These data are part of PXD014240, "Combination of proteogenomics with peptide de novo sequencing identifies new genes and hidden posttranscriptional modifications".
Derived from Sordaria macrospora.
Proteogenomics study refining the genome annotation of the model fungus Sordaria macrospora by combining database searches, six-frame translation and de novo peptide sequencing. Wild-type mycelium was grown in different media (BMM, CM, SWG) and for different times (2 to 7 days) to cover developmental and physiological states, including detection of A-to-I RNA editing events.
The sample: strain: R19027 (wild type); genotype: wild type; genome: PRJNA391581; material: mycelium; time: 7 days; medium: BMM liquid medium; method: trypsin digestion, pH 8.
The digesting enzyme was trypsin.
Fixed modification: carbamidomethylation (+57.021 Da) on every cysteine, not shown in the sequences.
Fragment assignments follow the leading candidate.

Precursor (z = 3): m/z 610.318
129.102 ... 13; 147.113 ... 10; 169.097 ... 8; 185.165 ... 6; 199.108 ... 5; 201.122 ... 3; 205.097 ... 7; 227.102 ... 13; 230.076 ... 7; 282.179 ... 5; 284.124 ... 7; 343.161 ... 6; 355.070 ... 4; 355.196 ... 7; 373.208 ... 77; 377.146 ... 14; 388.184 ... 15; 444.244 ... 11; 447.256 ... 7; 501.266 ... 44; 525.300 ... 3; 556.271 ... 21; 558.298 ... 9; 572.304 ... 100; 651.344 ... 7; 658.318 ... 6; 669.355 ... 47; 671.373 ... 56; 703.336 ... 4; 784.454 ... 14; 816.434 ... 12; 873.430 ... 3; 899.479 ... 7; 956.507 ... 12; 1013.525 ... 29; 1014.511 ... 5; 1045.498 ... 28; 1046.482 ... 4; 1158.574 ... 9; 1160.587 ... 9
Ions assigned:
  129.102 y1-H2O
  147.113 y1
  169.097 internal-PA
  199.108 internal-PE-CO
  205.097 internal-FG
  227.102 internal-PE
  230.076 internal-GGD
  282.179 internal-PAL
  284.124 internal-DPA
  343.161 internal-GGDL
  355.196 y3-H2O
  373.208 y3
  377.146 internal-FGGD
  388.184 b4
  444.244 y4
  501.266 y5
  556.271 b6
  572.304 y6
  651.344 b7-H2O
  669.355 b7
  671.373 y7
  784.454 y8
  816.434 b8
  899.479 y9
  956.507 y10
  1013.525 y11
  1045.498 b11
  1158.574 b12
  1160.587 y12
Likeliest peptide: GSKDPALFGGDLVAGAPEK (confident, 99%)
Chemical formula: C81H129N21O27; Monoisotopic mass: 1827.9367 Da; Intensity explained: 92%; Bond coverage: 13 of 18; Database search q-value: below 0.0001; Protein match: Cyclin-like domain-containing protein (SMACR_03142, A0A8S8ZWI9); Residues: 391-409; Organism: Sordaria macrospora; Neutral mass: 1827.932 Da; Stretches of unproven order: G1-D4, P5-A6, P17-E18